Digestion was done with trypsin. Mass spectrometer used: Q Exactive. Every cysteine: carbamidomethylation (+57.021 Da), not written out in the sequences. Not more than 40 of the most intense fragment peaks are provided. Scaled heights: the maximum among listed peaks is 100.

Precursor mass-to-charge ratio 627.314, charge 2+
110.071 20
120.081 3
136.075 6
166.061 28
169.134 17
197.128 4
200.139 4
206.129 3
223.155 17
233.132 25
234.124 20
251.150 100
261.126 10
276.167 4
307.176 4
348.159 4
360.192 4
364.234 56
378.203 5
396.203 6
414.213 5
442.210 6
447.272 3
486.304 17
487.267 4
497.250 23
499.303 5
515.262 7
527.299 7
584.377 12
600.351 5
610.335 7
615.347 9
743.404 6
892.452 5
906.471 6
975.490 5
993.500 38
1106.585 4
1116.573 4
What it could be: {"M[Oxidation]LSYQEPLRT": "secure"}
Explained intensity: 31% | Backbone bonds with an ion: 7 of 9 | Stretches of unproven order: P7-L8, R9-T10
Peak identities:
136.075,Y immonium
197.128,b2-CH4SO
233.132,a2
261.126,b2
276.167,y2
348.159,b3
486.304,y4
497.250,y8++
615.347,y5
743.404,y6
906.471,y7
975.490,y8-H2O
993.500,y8
1106.585,y9